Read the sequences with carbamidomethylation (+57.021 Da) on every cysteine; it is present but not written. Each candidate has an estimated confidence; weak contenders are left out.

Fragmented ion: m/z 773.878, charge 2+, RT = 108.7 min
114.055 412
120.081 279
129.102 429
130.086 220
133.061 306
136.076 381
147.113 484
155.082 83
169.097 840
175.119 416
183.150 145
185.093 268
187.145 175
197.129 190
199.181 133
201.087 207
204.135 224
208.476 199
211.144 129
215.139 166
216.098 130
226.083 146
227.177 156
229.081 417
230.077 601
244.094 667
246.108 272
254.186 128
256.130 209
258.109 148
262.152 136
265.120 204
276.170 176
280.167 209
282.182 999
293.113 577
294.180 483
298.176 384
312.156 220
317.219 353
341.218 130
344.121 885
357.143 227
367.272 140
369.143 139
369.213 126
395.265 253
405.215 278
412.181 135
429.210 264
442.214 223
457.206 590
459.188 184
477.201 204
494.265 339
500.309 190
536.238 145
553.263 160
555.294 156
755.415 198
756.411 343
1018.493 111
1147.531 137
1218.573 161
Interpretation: LSQAEEQLEQESR (90%)
Formula: C62H103N19O27; Matched intensity: 7%; Bond coverage: 5 of 12; Stretches of unproven order: L1-Q3, E6-E11
Ions assigned:
y1	175.119
y2	262.152
b3-NH3	312.156
y8	1018.493
y9	1147.531
y10	1218.573

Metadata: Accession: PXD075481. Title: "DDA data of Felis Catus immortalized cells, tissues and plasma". The sample was taken from Felis catus. Resource study building a PeptideAtlas of the domestic cat proteome from immortalized feline cell lines, several tissues and serum using DDA proteomics. Tissues come from a single healthy cat, acquired as technical replicate runs; the aim is identification coverage, not comparison between groups. Protease: trypsin. How were the spectra acquired? On Q Exactive HF, using HCD.